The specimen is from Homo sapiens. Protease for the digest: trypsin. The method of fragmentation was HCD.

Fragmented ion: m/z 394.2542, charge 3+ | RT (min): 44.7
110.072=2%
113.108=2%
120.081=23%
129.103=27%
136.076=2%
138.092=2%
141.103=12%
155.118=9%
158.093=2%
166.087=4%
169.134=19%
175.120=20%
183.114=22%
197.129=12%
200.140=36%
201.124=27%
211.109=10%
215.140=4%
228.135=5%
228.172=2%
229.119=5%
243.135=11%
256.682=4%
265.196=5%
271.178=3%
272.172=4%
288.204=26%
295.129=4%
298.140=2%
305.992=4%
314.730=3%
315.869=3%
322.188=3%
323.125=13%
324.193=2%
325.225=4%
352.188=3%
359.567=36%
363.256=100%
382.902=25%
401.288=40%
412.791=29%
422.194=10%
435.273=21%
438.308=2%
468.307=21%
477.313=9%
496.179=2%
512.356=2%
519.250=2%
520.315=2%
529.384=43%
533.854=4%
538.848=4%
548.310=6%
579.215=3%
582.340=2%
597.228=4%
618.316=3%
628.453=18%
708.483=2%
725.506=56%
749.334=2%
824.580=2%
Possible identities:
1. NLEVPVKIIR - 99%
Chemical formula: C54H97N15O14
Calculated monoisotopic mass: 1179.7339 Da
Mass error: +5.8 ppm
Residues whose order the peaks leave open: none
Peak assignments: {"y6++": 363.256, "y6": 725.506, "y4": 529.384, "y3": 401.288, "a2": 200.140, "y7++": 412.791, "internal EV-CO": 201.124, "y2": 288.204, "y8-H2O++": 468.307, "y1": 175.120, "internal VP-CO": 169.134, "y5": 628.453, "internal VP": 197.129, "internal LE": 243.135, "b2-NH3": 211.109, "y8++": 477.313, "b2": 228.135, "internal EV": 229.119, "y4++": 265.196, "internal PVK": 325.225, "internal LE-CO": 215.140, "y9++": 533.854, "y4-NH3++": 256.682, "y2-NH3": 271.178, "y5++": 314.730, "y7": 824.580, "y1-NH3": 158.093, "y4-NH3": 512.356, "y6-NH3": 708.483, "internal PVKI": 438.308, "internal VK": 228.172}